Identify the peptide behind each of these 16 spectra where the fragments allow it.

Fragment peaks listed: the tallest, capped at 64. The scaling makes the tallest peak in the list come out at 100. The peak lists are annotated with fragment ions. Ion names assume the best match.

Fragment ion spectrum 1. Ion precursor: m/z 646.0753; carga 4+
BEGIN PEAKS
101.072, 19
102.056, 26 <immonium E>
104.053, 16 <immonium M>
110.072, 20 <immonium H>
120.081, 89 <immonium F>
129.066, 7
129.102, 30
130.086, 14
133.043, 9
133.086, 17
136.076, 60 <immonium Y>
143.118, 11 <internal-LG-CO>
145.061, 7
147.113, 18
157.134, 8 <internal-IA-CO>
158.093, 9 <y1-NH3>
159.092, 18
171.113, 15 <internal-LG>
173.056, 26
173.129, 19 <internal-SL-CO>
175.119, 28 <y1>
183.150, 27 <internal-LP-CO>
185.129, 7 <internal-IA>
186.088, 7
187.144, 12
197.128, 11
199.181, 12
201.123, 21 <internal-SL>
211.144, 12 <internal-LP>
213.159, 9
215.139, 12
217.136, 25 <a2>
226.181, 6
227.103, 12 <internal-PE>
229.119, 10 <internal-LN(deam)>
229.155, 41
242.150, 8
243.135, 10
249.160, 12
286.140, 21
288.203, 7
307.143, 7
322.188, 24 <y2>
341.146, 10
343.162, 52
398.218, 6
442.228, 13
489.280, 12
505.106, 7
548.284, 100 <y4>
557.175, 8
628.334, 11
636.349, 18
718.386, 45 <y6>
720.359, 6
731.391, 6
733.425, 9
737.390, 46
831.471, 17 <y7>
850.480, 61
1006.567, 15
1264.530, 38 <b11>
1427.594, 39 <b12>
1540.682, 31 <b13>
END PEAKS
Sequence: MIADDHSLN(deam)HEYLPILGLPEFR, moderate

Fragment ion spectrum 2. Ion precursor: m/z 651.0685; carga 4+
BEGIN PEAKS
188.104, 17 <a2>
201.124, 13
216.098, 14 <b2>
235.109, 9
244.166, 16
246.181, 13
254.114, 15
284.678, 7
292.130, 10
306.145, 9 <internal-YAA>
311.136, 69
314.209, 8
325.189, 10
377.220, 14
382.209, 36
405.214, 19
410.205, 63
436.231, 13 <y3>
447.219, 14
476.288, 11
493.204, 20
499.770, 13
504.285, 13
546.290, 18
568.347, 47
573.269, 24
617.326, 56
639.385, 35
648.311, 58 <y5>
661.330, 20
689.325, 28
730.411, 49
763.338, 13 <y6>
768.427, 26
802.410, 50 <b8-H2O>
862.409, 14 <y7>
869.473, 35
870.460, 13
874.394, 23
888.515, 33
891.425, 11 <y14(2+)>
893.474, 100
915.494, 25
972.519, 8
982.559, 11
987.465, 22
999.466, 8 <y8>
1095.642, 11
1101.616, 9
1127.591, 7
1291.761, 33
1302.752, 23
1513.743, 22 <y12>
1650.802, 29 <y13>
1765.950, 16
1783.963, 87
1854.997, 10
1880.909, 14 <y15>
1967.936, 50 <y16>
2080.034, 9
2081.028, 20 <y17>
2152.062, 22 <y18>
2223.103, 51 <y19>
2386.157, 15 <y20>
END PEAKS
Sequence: NTYAALSVMHSEK(cam)LHVDPDNFR, low or NTYAALSVMHSE(cam)KLHVDPDNFR, very low or NTYAALSVMH(cam)SEKLHVDPDNFR, very low

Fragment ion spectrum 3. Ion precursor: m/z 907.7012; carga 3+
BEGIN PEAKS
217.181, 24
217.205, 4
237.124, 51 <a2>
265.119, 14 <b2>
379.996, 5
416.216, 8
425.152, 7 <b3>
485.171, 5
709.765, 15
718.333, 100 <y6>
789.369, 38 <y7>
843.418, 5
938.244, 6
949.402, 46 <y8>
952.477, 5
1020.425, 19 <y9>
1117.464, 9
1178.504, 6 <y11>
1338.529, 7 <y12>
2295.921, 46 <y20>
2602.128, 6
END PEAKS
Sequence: TYC(cam)PVNM(ox)HYEAC(cam)GTAC(cam)APTC(cam)ANR as its M+1 isotope, moderate or TYC(cam)P(ox)VNMHYEAC(cam)GTAC(cam)APTC(cam)ANR as its M+1 isotope, very low
Species: Danio rerio

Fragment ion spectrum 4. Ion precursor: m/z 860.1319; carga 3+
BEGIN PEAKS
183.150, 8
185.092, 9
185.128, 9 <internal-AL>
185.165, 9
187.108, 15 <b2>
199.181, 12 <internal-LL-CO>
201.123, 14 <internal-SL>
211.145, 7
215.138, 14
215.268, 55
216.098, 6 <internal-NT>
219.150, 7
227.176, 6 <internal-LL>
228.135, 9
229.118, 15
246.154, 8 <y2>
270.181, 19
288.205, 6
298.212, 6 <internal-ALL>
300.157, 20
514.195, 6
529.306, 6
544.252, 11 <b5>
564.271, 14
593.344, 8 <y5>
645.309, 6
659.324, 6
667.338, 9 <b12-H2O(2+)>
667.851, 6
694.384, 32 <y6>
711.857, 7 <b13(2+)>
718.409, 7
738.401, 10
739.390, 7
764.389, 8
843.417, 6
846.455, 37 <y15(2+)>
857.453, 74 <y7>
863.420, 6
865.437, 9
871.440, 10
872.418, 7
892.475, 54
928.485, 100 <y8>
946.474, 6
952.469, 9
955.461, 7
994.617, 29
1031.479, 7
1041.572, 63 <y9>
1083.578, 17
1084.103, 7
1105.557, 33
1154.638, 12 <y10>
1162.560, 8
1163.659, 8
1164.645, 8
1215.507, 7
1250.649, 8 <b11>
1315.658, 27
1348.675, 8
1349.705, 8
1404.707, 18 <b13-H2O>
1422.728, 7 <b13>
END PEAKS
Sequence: SVIEDVKNTYTTALLAYTFSLAR as its M+2 isotope, very high
Backbone bonds with an ion: 11 of 22

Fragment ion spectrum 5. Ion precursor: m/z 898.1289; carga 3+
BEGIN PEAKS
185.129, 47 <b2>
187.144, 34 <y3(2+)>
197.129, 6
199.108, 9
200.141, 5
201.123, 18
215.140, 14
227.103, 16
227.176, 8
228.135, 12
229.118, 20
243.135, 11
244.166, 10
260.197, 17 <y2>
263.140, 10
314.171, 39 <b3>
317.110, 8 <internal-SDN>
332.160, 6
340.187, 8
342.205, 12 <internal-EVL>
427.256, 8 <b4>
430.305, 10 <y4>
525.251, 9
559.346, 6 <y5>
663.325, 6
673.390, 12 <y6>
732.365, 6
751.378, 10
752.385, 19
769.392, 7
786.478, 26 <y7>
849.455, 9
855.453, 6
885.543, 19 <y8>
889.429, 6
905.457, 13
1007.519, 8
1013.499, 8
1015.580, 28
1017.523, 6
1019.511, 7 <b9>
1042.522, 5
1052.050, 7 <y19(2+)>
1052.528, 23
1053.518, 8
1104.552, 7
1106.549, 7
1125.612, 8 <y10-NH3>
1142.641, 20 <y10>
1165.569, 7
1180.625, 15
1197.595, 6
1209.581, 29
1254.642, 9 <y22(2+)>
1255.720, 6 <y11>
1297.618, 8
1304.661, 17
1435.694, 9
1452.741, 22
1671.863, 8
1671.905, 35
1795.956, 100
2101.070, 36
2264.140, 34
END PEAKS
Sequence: ALELYSDNIPAPELQEVLNEGILK and an aluminium ion in place of three protons (+23.958 Da), position not fixed by the fragments, high
Species: Danio rerio

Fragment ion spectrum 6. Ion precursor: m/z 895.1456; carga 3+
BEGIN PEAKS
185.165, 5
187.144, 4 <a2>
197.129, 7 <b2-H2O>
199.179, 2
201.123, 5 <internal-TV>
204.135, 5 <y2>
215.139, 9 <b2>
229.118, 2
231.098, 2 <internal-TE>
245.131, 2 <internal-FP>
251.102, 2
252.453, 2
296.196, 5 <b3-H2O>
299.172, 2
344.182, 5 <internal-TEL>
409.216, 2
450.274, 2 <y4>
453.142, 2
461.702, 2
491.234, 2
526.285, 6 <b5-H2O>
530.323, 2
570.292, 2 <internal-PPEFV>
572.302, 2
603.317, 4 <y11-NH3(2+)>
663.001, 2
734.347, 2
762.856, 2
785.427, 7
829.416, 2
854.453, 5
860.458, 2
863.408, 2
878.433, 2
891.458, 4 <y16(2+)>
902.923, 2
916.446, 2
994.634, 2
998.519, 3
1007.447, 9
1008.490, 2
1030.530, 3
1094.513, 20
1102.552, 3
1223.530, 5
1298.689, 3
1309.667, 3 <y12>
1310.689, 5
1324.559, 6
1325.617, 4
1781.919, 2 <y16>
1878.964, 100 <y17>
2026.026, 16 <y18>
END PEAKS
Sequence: LTVTELFPPEFVSKPDSMTLFVGK as its M+1 isotope, high
Backbone bonds with an ion: 7 of 23 | Species: Danio rerio

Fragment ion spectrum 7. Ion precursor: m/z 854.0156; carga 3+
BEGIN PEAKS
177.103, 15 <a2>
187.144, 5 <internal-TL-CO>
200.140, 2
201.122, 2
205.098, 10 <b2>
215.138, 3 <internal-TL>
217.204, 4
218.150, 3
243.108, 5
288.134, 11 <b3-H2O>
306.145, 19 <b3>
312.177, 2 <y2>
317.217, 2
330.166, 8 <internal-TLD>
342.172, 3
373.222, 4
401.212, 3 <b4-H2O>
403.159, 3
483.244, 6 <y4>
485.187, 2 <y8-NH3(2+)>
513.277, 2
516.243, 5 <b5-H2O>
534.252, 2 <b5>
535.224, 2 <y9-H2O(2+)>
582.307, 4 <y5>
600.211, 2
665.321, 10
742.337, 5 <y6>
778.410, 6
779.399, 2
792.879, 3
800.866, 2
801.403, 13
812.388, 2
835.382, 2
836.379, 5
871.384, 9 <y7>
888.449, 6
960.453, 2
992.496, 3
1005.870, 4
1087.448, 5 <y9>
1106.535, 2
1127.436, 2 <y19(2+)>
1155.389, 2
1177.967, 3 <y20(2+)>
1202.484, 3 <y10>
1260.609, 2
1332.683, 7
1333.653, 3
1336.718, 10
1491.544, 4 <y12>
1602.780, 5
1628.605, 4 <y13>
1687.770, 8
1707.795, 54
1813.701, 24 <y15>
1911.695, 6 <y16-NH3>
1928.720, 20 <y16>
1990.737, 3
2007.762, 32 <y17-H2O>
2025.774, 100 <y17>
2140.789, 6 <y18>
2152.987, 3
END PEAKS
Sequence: GFTLDPN(deam)GQHC(cam)EDTDEC(cam)VGNHR as its M+1 isotope, high
Backbone bonds with an ion: 15 of 21 | Species: Danio rerio

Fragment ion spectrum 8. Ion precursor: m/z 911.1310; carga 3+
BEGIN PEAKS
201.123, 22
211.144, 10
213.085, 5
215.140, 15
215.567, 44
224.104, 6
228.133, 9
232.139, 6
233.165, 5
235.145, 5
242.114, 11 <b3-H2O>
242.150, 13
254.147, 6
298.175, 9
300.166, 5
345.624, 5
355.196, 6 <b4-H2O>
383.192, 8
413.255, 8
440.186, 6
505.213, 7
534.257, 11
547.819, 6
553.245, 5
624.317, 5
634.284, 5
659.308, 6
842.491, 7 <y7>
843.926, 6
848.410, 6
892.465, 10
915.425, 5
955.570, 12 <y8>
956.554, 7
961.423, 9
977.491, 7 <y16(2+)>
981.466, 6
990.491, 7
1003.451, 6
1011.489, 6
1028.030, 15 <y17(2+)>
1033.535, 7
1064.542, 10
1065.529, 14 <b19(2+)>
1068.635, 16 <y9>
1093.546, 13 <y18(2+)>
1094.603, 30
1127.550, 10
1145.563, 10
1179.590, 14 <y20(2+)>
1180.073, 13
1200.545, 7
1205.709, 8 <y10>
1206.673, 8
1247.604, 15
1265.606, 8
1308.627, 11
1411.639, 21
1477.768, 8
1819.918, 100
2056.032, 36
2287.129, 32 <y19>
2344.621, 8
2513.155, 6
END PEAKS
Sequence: ATSLATMTC(cam)LSDC(cam)LHILQLQQVAR as its M+1 isotope, high
Backbone bonds with an ion: 10 of 23 | Species: Danio rerio

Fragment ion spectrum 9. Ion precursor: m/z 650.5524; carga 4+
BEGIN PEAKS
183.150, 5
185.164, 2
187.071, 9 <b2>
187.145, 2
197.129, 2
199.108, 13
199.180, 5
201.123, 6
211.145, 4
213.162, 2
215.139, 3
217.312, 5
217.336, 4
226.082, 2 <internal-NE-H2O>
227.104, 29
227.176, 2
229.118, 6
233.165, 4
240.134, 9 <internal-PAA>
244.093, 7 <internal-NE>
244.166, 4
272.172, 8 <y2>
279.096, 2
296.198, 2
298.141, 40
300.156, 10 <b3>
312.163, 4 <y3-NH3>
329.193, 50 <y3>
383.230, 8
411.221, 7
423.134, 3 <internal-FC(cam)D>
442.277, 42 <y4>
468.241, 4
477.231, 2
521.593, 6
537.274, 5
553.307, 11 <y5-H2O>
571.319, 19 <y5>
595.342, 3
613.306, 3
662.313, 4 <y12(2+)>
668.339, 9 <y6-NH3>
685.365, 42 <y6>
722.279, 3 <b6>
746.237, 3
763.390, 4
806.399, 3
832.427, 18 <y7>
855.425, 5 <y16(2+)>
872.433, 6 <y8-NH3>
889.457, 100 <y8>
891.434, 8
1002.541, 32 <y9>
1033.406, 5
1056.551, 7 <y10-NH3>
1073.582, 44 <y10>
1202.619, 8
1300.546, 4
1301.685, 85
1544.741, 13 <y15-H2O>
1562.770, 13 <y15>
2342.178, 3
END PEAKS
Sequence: GELFC(cam)DPAFPAAPEALGFNELGPR, carrying an aluminium ion in place of three protons (+23.958 Da) at an undetermined site, high
Species: Danio rerio

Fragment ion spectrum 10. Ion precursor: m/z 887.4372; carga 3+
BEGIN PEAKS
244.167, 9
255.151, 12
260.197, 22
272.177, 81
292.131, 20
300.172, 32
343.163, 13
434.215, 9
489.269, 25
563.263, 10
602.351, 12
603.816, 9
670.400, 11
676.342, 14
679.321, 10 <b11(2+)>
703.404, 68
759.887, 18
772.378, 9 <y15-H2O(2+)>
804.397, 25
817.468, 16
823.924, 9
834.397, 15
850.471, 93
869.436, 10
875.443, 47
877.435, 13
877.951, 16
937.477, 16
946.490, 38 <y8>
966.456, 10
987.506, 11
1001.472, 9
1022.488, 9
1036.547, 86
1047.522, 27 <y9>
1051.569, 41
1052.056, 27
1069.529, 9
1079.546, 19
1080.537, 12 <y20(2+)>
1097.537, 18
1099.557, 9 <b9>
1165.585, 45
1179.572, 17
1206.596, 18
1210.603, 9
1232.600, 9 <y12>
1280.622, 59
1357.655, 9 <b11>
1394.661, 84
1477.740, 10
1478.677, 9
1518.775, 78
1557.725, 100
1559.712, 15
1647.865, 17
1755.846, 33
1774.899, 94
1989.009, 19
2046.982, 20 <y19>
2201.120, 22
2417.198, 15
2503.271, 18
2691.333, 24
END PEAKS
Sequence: ELEELSERLEEAGGATLAQIEMNK, low

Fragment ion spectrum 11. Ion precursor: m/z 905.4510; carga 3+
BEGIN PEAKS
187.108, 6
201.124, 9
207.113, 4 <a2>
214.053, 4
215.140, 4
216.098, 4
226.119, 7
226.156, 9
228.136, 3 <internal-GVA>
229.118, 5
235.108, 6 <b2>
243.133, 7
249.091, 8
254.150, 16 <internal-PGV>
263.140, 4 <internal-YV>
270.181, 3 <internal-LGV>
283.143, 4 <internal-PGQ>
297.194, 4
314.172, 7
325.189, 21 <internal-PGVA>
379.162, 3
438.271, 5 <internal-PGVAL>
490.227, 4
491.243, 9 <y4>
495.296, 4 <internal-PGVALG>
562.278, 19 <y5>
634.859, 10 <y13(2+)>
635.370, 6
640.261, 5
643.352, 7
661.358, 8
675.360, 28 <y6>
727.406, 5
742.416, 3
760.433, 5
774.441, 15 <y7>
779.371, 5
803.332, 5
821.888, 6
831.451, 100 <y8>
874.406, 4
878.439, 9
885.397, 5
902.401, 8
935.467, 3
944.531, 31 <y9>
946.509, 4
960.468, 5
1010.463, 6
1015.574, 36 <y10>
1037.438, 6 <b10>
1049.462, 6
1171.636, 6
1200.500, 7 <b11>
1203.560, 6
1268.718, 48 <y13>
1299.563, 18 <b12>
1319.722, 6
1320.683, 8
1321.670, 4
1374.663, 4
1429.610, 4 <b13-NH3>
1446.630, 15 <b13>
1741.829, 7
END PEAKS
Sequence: SFYPGQGN(deam)NAYVFPGVALGVIAC(cam)GVR, very low or SFYPGQGNN(deam)AYVFPGVALGVIAC(cam)GVR, very low or SFYPGQ(deam)GNNAYVFPGVALGVIAC(cam)GVR, very low
Species: Danio rerio

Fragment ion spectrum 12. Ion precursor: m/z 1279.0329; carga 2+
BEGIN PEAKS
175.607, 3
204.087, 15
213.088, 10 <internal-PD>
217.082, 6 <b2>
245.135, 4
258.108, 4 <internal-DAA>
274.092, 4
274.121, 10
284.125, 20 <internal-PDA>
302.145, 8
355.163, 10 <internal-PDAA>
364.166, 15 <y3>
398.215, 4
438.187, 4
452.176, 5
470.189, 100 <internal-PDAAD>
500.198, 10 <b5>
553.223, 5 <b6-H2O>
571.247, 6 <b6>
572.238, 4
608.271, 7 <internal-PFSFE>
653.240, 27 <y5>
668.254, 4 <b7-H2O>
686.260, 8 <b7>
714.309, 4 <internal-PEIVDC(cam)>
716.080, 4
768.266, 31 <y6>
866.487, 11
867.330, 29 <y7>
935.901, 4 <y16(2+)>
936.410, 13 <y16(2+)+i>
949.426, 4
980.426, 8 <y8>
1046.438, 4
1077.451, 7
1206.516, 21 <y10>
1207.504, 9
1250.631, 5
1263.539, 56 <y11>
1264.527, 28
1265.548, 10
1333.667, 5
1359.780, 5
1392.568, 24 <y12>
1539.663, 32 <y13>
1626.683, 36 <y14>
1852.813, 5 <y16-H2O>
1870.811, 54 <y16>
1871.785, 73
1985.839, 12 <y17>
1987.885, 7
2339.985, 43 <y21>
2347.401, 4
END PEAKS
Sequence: SEPDAADPFSFEGPEIVDC(cam)EGC(cam)K as its M+1 isotope, very high
Backbone bonds with an ion: 14 of 22 | Species: Danio rerio

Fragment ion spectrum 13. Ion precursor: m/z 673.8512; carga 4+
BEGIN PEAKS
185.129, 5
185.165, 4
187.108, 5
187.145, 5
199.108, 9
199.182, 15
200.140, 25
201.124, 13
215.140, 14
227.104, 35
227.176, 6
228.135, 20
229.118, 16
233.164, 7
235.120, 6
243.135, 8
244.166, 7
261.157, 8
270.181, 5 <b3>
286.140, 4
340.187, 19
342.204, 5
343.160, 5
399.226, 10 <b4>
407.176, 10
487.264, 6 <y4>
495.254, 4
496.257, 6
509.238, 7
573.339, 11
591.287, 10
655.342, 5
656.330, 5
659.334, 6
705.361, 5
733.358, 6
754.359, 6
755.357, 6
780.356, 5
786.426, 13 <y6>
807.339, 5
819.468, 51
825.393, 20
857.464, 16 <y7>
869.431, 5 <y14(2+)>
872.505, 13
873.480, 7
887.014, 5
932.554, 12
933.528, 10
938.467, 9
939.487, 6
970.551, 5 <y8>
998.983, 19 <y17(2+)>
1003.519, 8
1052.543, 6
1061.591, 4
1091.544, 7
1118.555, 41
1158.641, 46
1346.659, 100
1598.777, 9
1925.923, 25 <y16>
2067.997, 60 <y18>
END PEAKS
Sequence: IGVELIAASTDSHFSH(cam)LAWINTPR, very low or IGVELIAASTDSH(cam)FSHLAWINTPR, very low

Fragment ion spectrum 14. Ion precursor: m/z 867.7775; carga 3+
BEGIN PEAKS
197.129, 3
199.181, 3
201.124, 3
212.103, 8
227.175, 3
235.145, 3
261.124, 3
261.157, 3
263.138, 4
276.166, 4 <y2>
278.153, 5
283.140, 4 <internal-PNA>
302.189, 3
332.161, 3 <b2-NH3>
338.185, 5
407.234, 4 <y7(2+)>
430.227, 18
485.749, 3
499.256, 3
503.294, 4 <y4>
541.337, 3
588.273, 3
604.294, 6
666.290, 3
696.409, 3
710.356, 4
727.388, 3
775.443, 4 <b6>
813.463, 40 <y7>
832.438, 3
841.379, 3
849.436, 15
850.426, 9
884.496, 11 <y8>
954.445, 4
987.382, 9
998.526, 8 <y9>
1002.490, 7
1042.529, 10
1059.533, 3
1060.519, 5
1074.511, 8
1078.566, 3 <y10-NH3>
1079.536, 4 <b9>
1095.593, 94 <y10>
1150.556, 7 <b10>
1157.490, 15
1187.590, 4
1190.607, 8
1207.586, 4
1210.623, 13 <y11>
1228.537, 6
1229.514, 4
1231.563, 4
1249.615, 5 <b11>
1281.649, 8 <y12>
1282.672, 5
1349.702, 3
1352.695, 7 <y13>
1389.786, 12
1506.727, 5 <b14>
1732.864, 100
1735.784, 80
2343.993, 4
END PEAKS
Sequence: YK(cam)EALLGSC(cam)AVAADPNAPNVQVTR, low or (cam)-YKEALLGSC(cam)AVAADPNAPNVQVTR, very low

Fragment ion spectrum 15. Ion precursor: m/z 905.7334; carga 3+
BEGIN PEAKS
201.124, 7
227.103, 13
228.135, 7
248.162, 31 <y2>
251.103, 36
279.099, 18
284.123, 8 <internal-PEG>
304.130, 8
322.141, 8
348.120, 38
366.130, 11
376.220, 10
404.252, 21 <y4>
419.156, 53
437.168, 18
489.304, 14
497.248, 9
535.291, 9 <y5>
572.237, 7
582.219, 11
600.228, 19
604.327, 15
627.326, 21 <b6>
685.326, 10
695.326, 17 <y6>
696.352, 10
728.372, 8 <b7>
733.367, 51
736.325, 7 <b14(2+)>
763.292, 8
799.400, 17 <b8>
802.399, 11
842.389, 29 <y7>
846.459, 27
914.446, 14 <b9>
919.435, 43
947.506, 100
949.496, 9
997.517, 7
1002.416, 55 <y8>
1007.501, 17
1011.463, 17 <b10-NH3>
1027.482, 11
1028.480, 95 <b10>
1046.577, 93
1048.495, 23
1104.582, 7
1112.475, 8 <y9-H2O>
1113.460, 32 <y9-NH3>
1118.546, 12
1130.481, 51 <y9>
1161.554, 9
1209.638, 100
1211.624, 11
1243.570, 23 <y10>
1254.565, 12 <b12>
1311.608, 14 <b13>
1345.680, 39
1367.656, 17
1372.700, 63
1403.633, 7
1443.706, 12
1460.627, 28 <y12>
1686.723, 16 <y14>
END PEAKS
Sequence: TGAFHLTADNPEGC(cam)LQC(cam)FC(cam)MGVTK as its M+1 isotope, very high
Backbone bonds with an ion: 15 of 23 | Species: Danio rerio

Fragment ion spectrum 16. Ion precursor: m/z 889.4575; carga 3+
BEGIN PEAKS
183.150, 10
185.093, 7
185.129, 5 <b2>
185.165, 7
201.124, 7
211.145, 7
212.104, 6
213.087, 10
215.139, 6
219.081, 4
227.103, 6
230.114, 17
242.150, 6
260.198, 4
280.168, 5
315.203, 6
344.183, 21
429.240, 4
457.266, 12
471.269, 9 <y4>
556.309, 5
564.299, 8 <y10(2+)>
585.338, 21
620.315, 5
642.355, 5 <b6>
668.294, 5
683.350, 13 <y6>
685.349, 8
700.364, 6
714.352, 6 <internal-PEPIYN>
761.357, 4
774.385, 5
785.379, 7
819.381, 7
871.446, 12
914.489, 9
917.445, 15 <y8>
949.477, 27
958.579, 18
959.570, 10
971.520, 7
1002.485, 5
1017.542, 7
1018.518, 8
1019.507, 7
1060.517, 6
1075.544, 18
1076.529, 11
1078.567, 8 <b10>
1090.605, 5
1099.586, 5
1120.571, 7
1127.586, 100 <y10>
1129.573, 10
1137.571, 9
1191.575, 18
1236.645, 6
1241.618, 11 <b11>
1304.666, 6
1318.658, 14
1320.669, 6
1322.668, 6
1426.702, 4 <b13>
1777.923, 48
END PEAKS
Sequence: ALIQSEPEPIYNAIPLSFPDAQPR, high
Precursor mass error: -9.2 ppm | Backbone bonds with an ion: 9 of 23 | Species: Danio rerio | Termini: one end was not made by the enzyme

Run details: Derived from Danio rerio. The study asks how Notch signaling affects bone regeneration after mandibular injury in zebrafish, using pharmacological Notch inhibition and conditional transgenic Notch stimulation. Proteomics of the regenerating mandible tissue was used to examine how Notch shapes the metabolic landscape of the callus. Protease for the digest: trypsin. MS instrument: Q Exactive HF. Where isotope peaks gave a fragment's charge, it was converted to its singly charged m/z.